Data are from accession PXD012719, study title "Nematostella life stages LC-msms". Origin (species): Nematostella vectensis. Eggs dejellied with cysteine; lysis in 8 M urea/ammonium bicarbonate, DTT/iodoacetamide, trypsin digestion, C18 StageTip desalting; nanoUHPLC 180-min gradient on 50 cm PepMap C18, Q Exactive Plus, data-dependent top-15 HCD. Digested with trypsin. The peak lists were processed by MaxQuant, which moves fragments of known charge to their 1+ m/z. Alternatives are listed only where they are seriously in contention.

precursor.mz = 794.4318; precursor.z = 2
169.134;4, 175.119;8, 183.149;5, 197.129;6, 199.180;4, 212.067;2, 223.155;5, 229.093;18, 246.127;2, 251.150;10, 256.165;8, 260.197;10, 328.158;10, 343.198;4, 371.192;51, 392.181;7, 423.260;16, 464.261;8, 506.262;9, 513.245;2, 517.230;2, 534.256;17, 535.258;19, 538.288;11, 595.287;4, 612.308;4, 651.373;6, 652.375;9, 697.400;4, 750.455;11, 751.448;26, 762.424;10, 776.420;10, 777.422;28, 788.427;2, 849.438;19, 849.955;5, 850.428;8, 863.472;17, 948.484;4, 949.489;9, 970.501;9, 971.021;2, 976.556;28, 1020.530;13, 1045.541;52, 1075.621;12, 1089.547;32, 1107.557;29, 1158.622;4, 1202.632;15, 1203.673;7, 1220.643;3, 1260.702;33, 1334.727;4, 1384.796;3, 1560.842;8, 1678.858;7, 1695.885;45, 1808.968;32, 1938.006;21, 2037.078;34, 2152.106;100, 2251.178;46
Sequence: NNVGQVITGIQAFAR
Match probability: 99%
Could also be: nothing close
Modifications: none
Calculated monoisotopic mass: 1586.8529 Da
From protein: Calponin-homology (CH) domain-containing protein (NEMVEDRAFT_v1g239764, A7RPE5)
Species: Nematostella vectensis
Residues the ladder does not order: G9-Q11, A12-A14
Fragment annotation: {"175.12": "y(1)", "212.07": "b(2)-NH3", "229.09": "b(2)", "328.16": "b(3)", "464.26": "y(4)", "513.25": "b(5)", "595.29": "b(6)-NH3", "612.31": "b(6)", "762.42": "y(7)", "863.47": "y(8)", "976.56": "y(9)", "1075.62": "y(10)", "1203.67": "y(11)", "1260.70": "y(12)"}